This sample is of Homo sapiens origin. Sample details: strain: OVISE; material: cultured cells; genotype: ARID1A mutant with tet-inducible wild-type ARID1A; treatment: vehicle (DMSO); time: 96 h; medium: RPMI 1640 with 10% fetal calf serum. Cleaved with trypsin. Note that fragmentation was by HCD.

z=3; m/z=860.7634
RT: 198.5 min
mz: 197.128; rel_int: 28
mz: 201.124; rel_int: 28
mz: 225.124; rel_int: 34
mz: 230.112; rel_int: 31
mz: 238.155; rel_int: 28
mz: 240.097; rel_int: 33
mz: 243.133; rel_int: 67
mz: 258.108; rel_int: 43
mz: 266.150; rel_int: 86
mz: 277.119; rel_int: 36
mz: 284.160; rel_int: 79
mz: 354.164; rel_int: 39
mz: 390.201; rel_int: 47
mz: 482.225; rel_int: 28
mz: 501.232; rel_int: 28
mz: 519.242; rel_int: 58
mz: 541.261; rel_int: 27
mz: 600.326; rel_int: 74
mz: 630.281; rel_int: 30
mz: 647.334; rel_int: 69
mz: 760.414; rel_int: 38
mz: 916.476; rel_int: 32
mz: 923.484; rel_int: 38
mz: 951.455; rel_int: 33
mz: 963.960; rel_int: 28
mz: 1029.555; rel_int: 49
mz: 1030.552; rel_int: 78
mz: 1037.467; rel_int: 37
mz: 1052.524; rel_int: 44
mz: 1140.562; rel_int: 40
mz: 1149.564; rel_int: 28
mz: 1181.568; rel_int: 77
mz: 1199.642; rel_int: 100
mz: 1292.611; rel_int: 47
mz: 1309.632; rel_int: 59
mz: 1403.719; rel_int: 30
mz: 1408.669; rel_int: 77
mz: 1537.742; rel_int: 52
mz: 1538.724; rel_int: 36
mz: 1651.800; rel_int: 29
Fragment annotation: {"266.15": "b2-H2O", "284.16": "b2", "1408.67": "y11", "1181.57": "y9", "647.33": "y5", "243.13": "internal EL", "1309.63": "y10", "519.24": "y4", "1537.74": "y12", "390.20": "internal LEF", "1292.61": "y10-NH3", "1052.52": "y8", "258.11": "internal QE", "1140.56": "y18-NH3(2+)", "760.41": "y6", "923.48": "y7", "277.12": "internal EF", "225.12": "internal EL-H2O", "240.10": "internal QE-H2O", "230.11": "internal QE-CO", "501.23": "y4-H2O", "963.96": "y15(2+)", "541.26": "b4"}
Sequence: (ac)-LQQELEFLEVQEEYIKDEQK
How sure: 0.99
Modifications: acetylation on the N-terminus | Calculated mass: 2579.2643 Da | Share of listed intensity explained: 62% | Bonds covered: 12 of 19 | Taxon: Homo sapiens | Order not shown by the fragments: L1-Q2, Q3-E4, E6-L8, D17-K20